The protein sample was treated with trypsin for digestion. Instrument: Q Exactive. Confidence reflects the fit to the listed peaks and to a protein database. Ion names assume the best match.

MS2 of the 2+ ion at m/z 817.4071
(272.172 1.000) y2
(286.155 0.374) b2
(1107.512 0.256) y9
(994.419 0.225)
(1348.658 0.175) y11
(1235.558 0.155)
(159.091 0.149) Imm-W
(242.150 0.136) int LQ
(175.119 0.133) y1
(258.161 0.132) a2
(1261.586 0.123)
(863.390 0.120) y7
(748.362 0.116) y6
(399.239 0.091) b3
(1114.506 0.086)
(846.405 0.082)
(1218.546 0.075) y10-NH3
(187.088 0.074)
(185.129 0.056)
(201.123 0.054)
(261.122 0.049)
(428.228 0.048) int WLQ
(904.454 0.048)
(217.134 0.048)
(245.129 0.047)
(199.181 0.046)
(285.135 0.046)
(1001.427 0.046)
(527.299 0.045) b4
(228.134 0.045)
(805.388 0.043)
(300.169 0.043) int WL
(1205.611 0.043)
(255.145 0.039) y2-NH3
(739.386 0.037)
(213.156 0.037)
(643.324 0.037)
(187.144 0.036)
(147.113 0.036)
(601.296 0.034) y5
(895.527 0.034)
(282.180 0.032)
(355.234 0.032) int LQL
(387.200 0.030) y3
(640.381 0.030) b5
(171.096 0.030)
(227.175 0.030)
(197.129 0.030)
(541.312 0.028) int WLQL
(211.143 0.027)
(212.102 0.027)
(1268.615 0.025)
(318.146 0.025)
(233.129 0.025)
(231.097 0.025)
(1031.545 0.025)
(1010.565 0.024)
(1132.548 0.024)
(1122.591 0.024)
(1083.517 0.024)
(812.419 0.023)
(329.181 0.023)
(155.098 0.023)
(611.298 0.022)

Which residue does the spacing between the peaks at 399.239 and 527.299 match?
The distance between the peaks is 128.060, which fits the residue mass of glutamine (Q), 128.059.

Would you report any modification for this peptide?
No, none to report.

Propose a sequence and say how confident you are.
VWLQLMDFVDDPR, 99%

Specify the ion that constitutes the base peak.
The identity of the m/z 272.172 peak is y2: the last 2 residues (PR), charge 1+.

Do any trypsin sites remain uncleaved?
No missed sites.

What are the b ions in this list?
b2, b3, b4 and b5.